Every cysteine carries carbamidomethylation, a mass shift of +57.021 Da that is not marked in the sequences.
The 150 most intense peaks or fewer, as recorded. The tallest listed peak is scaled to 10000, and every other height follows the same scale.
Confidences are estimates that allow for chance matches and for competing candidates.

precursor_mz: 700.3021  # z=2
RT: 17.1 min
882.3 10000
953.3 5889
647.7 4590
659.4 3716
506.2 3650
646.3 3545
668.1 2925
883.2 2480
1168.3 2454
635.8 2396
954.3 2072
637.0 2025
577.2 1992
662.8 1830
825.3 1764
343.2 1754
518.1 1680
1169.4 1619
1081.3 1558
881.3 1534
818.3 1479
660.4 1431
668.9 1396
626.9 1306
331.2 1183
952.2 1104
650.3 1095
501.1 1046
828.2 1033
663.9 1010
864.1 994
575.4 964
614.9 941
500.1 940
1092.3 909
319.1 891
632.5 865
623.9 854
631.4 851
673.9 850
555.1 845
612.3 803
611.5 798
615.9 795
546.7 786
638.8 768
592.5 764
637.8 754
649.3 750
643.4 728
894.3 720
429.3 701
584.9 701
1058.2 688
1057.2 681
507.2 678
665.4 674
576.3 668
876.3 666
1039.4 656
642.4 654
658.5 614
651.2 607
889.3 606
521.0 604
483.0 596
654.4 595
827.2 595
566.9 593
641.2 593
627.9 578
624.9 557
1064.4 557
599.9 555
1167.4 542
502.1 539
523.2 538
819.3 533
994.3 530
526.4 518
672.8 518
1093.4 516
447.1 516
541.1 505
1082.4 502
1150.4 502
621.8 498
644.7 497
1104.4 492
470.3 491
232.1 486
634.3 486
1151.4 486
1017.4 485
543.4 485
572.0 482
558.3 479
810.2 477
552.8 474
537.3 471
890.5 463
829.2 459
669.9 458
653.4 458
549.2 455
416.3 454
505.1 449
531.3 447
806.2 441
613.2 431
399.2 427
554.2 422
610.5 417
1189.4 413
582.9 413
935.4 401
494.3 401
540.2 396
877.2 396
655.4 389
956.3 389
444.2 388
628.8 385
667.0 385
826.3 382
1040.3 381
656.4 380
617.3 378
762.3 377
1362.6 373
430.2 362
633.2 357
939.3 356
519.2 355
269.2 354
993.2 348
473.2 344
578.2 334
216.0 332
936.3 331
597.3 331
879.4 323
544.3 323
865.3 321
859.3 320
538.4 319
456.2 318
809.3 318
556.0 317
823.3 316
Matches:
1. CASQAGM(ox)TAYGTR(+10): near certain
Mods: oxidation on M7 and a heavy SILAC label on R13; Elemental formula: C48[13C]6H88N14[15N]4O21S2; Precursor mass error: +0.1 ppm; Cleavages seen: 8 of 12; Organism: Homo sapiens; Measured neutral mass: 1398.590 Da; Residues whose order the peaks leave open: C1-A2, M7-T8, G11-R13
What each peak is: 882.3: y8, 953.3: y9, 506.2: y4, 883.2: y8 iso1, 1168.3: y11, 954.3: y9 iso1, 577.2: y5, 825.3: y7, 343.2: y3, 518.1: b5, 1169.4: y11 iso1, 1081.3: y10, 501.1: b5-17, 500.1: b5-18, 319.1: b3, 894.3: b9, 1057.2: b10, 507.2: y4 iso1, 876.3: b9-18, 1039.4: b10-18, 1064.4: y10-17, 447.1: b4, 1082.4: y10 iso1, 1150.4: y11-18, 232.1: b2, 806.2: b8-17, 935.4: y9-18, 826.3: y7 iso1, 519.2: b5 iso1, 578.2: y5 iso1, 823.3: b8

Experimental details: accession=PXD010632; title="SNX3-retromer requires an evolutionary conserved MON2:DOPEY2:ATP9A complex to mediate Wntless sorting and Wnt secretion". In terms of species, the sample is from Homo sapiens. Recorded for this sample: strain: RPE-1; material: cell lysate; extract: GFP nanotrap immunoprecipitation; silac channels: GFP (light), GFP-SNX3 (medium), GFP-SNX12 (heavy). The digestion used trypsin. Fragmentation by CID; spectra measured on LTQ Orbitrap Velos. Expect fragment mass errors of up to 0.5 m/z.